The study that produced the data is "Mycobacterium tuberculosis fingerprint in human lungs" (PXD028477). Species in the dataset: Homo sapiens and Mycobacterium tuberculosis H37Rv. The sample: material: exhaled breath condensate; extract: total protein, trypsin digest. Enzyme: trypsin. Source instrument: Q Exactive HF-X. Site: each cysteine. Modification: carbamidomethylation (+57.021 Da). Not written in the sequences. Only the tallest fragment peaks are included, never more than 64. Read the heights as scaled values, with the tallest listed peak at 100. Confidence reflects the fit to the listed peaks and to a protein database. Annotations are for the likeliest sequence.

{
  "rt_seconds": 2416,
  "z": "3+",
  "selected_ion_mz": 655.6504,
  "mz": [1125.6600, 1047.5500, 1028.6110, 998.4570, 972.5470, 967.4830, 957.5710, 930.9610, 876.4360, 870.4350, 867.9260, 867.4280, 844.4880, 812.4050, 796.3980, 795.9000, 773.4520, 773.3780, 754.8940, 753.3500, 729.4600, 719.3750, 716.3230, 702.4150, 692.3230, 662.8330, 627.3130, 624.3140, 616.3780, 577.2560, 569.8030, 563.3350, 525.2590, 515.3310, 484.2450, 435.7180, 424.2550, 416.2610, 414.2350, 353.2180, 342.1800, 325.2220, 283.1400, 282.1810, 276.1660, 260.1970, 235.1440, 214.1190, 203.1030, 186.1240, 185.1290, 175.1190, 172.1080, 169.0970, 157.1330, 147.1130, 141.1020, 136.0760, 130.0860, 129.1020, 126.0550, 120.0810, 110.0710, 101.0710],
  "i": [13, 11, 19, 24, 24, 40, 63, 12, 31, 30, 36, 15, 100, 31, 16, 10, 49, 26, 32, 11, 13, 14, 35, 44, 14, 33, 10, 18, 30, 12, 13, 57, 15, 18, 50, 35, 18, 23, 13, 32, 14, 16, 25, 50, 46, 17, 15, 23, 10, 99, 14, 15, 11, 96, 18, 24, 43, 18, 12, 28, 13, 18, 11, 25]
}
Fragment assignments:
- y1 +R, 175.1190
- y2 +T, 276.1660
- y5 +AN[+0.9840]D, 577.2560
- y7 +PV, 773.3780
- y8 +P, 870.4350
- y8^2, 435.7180
- y9 +P, 967.4830
- y9^2, 484.2450
- y15^2, 795.9000
- b2 +TT, 203.1030
- b7, 716.3230
- b10 +PGQ, 998.4570
- imm Q, 101.0710
- imm F, 120.0810
- y15^2 13C, 796.3980
Rank 1: TTGDPPFPGQPPPVAN[+0.9840]DTR, probability 0.95
Monoisotopic mass: 1963.9276 Da
Mass error: +0.9 ppm
Share of listed intensity explained: 22%
Backbone bonds with an ion: 9 of 18
Protein match: Alanine and proline-rich secreted protein Apa (apa, P9WIR7)
Location: 146-164
Organism: Mycobacterium tuberculosis
Neutral mass: 1963.929 Da